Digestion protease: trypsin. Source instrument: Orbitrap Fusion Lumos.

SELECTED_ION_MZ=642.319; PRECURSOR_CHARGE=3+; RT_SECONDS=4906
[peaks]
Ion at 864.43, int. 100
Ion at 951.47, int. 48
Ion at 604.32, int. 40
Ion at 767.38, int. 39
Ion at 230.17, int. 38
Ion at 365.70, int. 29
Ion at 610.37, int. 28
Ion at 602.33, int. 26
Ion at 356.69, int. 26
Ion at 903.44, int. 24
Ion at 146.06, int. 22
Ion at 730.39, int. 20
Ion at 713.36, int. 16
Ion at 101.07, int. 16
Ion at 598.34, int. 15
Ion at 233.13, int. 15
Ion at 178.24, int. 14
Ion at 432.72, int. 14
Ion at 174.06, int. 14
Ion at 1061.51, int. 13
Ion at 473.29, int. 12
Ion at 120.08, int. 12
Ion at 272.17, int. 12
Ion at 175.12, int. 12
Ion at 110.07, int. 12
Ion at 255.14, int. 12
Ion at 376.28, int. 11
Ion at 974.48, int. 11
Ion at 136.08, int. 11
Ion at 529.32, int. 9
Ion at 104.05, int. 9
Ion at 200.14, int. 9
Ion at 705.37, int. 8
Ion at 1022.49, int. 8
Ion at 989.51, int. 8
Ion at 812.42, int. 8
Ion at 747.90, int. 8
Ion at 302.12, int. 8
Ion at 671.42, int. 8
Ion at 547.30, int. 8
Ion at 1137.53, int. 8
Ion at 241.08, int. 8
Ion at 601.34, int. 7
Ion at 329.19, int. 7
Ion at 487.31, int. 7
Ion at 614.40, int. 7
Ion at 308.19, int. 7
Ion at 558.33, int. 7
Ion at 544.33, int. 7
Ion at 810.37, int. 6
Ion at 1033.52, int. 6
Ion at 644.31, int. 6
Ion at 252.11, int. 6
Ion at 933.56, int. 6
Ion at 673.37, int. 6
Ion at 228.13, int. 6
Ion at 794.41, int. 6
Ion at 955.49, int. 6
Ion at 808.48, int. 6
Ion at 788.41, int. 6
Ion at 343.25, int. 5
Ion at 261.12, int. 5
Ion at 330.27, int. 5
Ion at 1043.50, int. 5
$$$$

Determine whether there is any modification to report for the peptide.
Yes. On the peptide: acetylation on the N-terminus and a TMT 6/10/11-plex tag on K4.

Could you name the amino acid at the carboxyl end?
The residue is arginine (R).

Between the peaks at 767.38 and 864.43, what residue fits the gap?
Subtraction gives 97.05, which matches the residue mass of proline (P) (97.05).

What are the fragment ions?
m/z 175.12: y1+
m/z 272.17: y2+
m/z 547.30: y4+
m/z 604.32: y5+
m/z 767.38: y6+
m/z 864.43: y7+
m/z 432.72: y7++
m/z 951.47: y8+
m/z 1022.49: y9+
m/z 1137.53: y10+
m/z 747.90: y11++
m/z 812.42: y12++
m/z 174.06: b1+
m/z 302.12: b2+
m/z 788.41: b4+
m/z 903.44: b5+
m/z 974.48: b6+
m/z 1061.51: b7+
m/z 255.14: y2-NH3+
m/z 1043.50: b7-H2O+
m/z 146.06: a1+
m/z 1033.52: a7+
m/z 233.13: int PY-CO
m/z 261.12: int PY
m/z 473.29: int K(+229.16)D
m/z 487.31: int EK(+229.16)
m/z 544.33: int K(+229.16)DA
m/z 602.33: int EK(+229.16)D
m/z 673.37: int EK(+229.16)DA
m/z 730.39: int QEK(+229.16)D
m/z 101.07: Imm-Q
m/z 104.05: Imm-M
m/z 120.08: Imm-F
m/z 136.08: Imm-Y
m/z 230.17: tag ion

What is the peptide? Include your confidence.
- (+42.01)-MQEK(+229.16)DASPYGFQPR (prob. 0.99)

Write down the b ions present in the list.
b1, b2, b4, b5, b6 and b7.

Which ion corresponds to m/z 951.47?
m/z 951.47, ion y8+, the last 8 residues (SPYGFQPR), charge 1+.

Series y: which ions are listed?
y1, y2, y4, y5, y6, y7, y8, y9, y10, y11 and y12.

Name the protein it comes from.
Cystathionine gamma-lyase (CTH, A0ABI7Y2U1), residues 1 to 14.